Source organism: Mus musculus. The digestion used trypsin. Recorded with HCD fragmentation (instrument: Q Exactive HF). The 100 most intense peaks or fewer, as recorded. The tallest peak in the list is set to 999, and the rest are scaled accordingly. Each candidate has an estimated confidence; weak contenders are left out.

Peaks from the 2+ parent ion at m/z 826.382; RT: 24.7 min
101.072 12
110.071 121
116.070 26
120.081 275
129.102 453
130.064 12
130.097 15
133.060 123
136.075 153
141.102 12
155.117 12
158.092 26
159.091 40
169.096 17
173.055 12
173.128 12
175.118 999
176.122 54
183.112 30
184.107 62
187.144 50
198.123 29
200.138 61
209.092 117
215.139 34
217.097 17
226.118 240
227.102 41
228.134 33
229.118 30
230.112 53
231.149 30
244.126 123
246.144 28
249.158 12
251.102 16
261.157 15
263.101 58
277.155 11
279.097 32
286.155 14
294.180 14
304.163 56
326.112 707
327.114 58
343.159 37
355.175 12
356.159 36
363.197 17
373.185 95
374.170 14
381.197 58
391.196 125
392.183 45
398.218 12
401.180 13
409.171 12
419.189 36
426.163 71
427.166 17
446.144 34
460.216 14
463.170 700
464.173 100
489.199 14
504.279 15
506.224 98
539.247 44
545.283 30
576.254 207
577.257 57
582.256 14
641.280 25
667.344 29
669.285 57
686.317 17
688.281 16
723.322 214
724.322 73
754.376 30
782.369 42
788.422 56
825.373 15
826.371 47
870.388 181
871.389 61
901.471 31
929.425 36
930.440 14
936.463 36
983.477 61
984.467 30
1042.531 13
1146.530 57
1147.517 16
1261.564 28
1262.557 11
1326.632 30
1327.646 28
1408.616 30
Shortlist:
1) DKFDYLFFIHC[Trioxidation]R - 0.90
Cleavages seen: 10 of 11
Organism: Mus musculus
Residues the ladder does not order: D1-K2
Marked peaks: 175.118 is y1, 326.112 is y2, 463.170 is y3, 576.254 is y4, 723.322 is y5, 870.388 is y6, 983.477 is y7, 1146.530 is y8, 1261.564 is y9, 244.126 is b2, 391.196 is b3, 506.224 is b4, 669.285 is b5, 782.369 is b6, 158.092 is y1-NH3, 446.144 is y3-NH3, 226.118 is b2-H2O, 227.102 is b2-NH3, 373.185 is b3-H2O, 374.170 is b3-NH3, 489.199 is b4-NH3, 754.376 is a6, 249.158 is int YL-CO, 251.102 is int DY-CO, 261.157 is int LF, 263.101 is int FD, 277.155 is int YL, 279.097 is int DY, 398.218 is int FIH, 426.163 is int FDY, 539.247 is int FDYL, 545.283 is int FFIH, 110.071 is imm H, 120.081 is imm F, 136.075 is imm Y, 176.122 is y1 isotope, 327.114 is y2 isotope, 427.166 is int FDY isotope, 464.173 is y3 isotope, 577.257 is y4 isotope, 724.322 is y5 isotope, 871.389 is y6 isotope, 1262.557 is y9 isotope